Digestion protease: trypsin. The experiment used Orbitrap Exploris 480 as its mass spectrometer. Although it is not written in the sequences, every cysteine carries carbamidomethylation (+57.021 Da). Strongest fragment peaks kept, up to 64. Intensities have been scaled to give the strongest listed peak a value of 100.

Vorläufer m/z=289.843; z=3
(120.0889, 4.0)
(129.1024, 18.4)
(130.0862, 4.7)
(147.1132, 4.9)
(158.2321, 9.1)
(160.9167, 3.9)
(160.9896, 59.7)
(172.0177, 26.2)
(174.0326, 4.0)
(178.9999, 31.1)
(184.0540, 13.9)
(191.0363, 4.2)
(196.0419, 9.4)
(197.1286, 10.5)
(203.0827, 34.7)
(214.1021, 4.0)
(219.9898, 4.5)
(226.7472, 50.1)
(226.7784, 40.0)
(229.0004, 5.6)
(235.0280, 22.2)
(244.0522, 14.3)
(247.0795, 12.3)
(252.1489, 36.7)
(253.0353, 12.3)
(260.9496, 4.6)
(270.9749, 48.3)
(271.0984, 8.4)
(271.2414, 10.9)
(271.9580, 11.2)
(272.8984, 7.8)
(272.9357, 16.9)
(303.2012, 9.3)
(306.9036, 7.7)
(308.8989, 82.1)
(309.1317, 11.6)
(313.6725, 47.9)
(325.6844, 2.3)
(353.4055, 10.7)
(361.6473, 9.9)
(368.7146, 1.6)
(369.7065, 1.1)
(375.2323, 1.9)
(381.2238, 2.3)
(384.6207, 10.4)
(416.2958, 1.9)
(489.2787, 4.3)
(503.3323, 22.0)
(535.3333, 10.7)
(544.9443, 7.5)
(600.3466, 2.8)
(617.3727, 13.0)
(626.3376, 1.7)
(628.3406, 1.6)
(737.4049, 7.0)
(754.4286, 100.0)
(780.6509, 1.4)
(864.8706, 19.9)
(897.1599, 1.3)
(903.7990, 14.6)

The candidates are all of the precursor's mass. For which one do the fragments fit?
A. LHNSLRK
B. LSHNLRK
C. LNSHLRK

A; LHNSLRK. Ion matches (b and y): 5 for A, 3 for B and 3 for C.

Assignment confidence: 0.98
Interpreted peaks:
129.1024: y1-18
130.0862: y1-17
147.1132: y1
252.1489: y6(3+)
368.7146: y6-18(2+)
416.2958: y3
503.3323: y4
600.3466: y5-17
617.3727: y5
737.4049: y6-17
754.4286: y6